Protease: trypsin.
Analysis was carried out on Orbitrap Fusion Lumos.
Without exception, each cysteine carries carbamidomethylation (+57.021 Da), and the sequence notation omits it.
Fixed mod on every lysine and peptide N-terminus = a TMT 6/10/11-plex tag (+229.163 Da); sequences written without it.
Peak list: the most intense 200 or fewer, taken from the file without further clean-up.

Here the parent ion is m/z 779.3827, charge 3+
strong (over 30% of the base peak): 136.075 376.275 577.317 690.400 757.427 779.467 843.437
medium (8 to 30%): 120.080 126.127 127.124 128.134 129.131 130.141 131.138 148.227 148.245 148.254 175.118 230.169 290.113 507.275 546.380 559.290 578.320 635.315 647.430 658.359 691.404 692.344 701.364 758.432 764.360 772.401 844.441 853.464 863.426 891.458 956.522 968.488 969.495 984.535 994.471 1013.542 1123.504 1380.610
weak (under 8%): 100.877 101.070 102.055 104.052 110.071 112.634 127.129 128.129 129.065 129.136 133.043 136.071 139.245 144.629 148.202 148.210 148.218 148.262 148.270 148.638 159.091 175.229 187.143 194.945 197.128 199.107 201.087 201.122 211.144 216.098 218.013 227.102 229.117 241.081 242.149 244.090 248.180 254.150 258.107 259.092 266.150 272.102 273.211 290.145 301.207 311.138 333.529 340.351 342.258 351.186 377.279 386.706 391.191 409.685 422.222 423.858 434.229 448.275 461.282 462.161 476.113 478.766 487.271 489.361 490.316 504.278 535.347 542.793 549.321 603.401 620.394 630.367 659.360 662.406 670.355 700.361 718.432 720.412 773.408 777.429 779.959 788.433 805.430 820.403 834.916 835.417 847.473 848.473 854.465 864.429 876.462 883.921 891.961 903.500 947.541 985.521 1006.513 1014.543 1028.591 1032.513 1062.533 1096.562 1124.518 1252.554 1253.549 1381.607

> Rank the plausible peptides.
{"EQVDAALGAEEMVEMLTDR": "99%"}

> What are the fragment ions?
101.070	imm(Q)
102.055	imm(E)
104.052	imm(M)
126.127	reporter ion
127.124	reporter ion
127.129	reporter ion
128.129	reporter ion
128.134	reporter ion
129.131	reporter ion
129.136	reporter ion
130.141	reporter ion
131.138	reporter ion
175.118	y1
230.169	intact tag
242.149	int. ALG
258.107	int. DAA
290.145	y2
391.191	y3
487.271	b2
504.278	y4
635.315	y5
701.364	b4
764.360	y6
772.401	b5
773.408	b5 M+1
843.437	b6
844.441	b6 M+1
863.426	y7
864.429	y7 M+1
956.522	b7
994.471	y8
1013.542	b8
1014.543	b8 M+1
1123.504	y9
1124.518	y9 M+1
1252.554	y10
1253.549	y10 M+1
1380.610	y12
1381.607	y12 M+1

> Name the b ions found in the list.
b2, b4, b5, b6, b7 and b8.

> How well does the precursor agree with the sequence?
Using the theoretical m/z of 779.3819, one obtains an error of +1.0 ppm.

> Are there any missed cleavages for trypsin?
Missed sites: 0.